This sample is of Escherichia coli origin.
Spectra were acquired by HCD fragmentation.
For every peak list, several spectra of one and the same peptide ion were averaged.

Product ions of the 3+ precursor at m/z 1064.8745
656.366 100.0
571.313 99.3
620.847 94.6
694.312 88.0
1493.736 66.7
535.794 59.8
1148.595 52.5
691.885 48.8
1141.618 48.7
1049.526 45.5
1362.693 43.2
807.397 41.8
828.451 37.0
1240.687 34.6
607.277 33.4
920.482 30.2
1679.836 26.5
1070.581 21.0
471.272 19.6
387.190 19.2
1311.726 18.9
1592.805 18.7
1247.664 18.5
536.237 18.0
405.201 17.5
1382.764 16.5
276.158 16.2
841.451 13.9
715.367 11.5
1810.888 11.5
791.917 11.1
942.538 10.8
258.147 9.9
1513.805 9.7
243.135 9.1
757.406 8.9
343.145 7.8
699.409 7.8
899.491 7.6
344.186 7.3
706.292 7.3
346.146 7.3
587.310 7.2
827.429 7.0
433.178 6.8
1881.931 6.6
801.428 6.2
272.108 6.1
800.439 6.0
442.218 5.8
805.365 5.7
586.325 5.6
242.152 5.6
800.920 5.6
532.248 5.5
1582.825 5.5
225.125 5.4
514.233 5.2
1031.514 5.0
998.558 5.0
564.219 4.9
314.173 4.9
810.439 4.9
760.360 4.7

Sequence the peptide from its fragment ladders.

A precursor at m/z 1064.8745 with charge 3+ means a neutral mass of 3191.602 Da.

y ions in order from the C-terminus, measured from water plus a proton (19.018):
y2 276.158: +257.140 = a gap that fits E + K, or R + T (order open)
y3 405.201: +129.043 = E
y4 536.237: +131.036 = M
y5 607.277: +71.040 = A
y6 694.312: +87.035 = S
y7 807.397: +113.085 = L/I
y8 920.482: +113.085 = L/I
y9 1049.526: +129.044 = E
y10 1148.595: +99.069 = V
y11 1247.664: +99.069 = V
y12 1362.693: +115.029 = D
y13 1493.736: +131.043 = M
y14 1592.805: +99.069 = V
y15 1679.836: +87.031 = S
y16 1810.888: +131.052 = M
y17 1881.931: +71.043 = A
Last y ion to whole peptide (MH+): 1310.68 = an unread stretch

With a proton (1.007) as the starting point, the b ladder from the N-terminus reads:
b2 243.135: +242.128 = a gap that fits E + L/I, or K + N (order open)
b3 344.186: +101.051 = T
b5 587.310: +243.124 = a gap that fits D + K, or R + S (order open)
b6 715.367: +128.057 = Q
b7 828.451: +113.084 = L/I
b9 1070.581: +242.130 = a gap that fits E + L/I, or K + N (order open)
b10 1141.618: +71.037 = A
b11 1240.687: +99.069 = V
b12 1311.726: +71.039 = A
b13 1382.764: +71.038 = A
b14 1513.805: +131.041 = M

The steps fix (242.128 Da)T(243.124 Da)QL(242.130 Da)AVAAMSVMDVVELLSAME(257.140 Da), where a mass stands for residues that they leave open. Leu and Ile weigh the same, so both are written L.

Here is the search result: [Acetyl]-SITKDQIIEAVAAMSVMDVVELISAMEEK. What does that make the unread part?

- [Acetyl]-SI: calculated 242.127, observed 242.128
- KD: calculated 243.122, observed 243.124
- IE: calculated 242.127, observed 242.130
- EK: calculated 257.138, observed 257.140
Peptide mass: 3191.602 Da (calculated).

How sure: 0.99
Assignments: 225.125 (b2-18), 242.152 (int. QI), 243.135 (b2), 258.147 (y2-18), 276.158 (y2), 314.173 (int. IEA), 344.186 (b3), 346.146 (int. VMD), 387.190 (y3-18), 405.201 (y3), 433.178 (int. SVMD), 471.272 (b8^2+), 535.794 (b9^2+), 536.237 (y4), 571.313 (b10^2+), 587.310 (b5), 607.277 (y5), 620.847 (b11^2+), 656.366 (b12^2+), 691.885 (b13^2+), 694.312 (y6), 715.367 (b6), 757.406 (b14^2+), 791.917 (b15-18^2+), 800.920 (b15^2+), 801.428 (b15^2+ iso1), 807.397 (y7), 810.439 (b7-18), 828.451 (b7), 841.451 (b16-18^2+), 920.482 (y8), 1031.514 (y9-18), 1049.526 (y9), 1070.581 (b9), 1141.618 (b10), 1148.595 (y10), 1240.687 (b11), 1247.664 (y11), 1311.726 (b12), 1362.693 (y12), 1382.764 (b13), 1493.736 (y13), 1513.805 (b14), 1582.825 (b15-18), 1592.805 (y14), 1679.836 (y15), 1810.888 (y16), 1881.931 (y17)